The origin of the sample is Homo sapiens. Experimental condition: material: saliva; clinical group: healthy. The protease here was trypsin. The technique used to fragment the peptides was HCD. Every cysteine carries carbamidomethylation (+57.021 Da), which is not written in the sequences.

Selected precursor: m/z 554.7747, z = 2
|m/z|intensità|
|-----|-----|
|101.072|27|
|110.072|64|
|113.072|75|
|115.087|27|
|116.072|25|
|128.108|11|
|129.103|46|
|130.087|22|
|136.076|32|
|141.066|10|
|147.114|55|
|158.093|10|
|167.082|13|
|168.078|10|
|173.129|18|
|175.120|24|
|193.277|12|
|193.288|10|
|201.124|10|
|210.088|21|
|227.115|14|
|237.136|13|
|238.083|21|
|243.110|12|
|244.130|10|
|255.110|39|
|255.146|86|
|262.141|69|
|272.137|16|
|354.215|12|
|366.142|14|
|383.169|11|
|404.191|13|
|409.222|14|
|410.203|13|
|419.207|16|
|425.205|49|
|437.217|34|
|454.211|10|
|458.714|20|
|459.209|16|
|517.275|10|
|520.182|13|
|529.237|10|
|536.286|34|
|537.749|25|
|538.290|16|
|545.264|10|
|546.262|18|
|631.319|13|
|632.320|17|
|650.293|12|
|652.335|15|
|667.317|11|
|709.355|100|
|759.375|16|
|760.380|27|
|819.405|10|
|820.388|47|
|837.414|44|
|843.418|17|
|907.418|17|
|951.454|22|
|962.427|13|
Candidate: R[Deamidated]NQGNLYDK
Assignment confidence: secure
Close rivals: -
Modified residues: citrullination on R1 | Calculated monoisotopic mass: 1107.5309 Da | Mass error: +3.6 ppm | Share of listed intensity explained: 45% | Backbone bonds with an ion: 8 of 8 | From protein: Dolichyl-diphosphooligosaccharide--protein glycosyltransferase subunit STT3B (STT3B, Q8TCJ2) | Protein positions: 505-513 | Organism: Homo sapiens
Assignments:
101.072	imm(Q)
129.103	y(1)-H2O
130.087	y(1)-NH3
136.076	imm(Y)
147.114	y(1)
243.110	internal-NQ
244.130	y(2)-H2O
255.110	b(2)-NH3
262.141	y(2)
272.137	b(2)
383.169	b(3)-NH3
410.203	y(7)-H2O(2+)
419.207	y(7)(2+)
425.205	y(3)
538.290	y(4)
546.262	precursor-NH3(2+)
652.335	y(5)
667.317	b(6)-NH3
709.355	y(6)
819.405	y(7)-H2O
820.388	y(7)-NH3
837.414	y(7)
951.454	y(8)